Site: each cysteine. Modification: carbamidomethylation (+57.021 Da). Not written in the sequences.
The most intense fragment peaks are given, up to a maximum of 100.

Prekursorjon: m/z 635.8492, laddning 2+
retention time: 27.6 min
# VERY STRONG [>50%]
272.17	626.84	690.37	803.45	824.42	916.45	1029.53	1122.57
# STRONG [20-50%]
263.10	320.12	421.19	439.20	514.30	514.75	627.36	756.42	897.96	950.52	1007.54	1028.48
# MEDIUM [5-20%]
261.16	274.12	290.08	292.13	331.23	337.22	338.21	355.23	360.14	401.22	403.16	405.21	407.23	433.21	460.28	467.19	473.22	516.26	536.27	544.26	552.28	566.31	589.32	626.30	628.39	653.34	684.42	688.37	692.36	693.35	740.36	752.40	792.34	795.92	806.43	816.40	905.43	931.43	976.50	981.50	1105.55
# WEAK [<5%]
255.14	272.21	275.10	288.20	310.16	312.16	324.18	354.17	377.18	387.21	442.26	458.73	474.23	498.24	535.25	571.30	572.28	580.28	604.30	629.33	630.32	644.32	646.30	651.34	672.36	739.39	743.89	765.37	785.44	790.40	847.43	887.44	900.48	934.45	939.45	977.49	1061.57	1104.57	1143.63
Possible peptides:
1) QILCEILEPR - 0.90
PTMs: only the fixed ones | Formula: C55H95N15O17S | Mass error: +6.9 ppm | Bonds covered: 7 of 9 | Species: Myxococcus xanthus | Precursor neutral mass: 1269.684 Da
Peaks accounted for: y8 1029.53 | y2 272.17 | y7 916.45 | precursor-H2O^2+ 626.84 | y6 756.42 | y4 514.30 | internal LCE 403.16 | y3 401.22 | b3-NH3 338.21 | b8-H2O 981.50 | b3 355.23 | b3-H2O 337.22 | b6-NH3 740.36 | b5-H2O 626.30 | y2-NH3 255.14 | y7^2+ 458.73 | b4-NH3 498.24 | b6-H2O 739.39 | internal ILC 387.21 | b5 644.32
Probably mixed in: FNGFITEELAK (2+), giving y3 331.23 | y4 460.28 | y5 589.32 | y6 690.37 | y7 803.45 | y8 950.52 | y9 1007.54

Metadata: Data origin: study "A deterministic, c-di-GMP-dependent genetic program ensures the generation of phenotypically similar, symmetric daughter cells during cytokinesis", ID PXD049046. Species of origin: Myxococcus xanthus. Sample details: material: cells; treatment: biotin 100 µM and cephalexin 35 µg/ml; time: 4 h; medium: 1% CTT liquid medium; extract: streptavidin enrichment of biotinylated proteins, on-bead tryptic digest. Protease for the digest: trypsin. Instrument: Orbitrap Exploris 480 (fragmentation by HCD).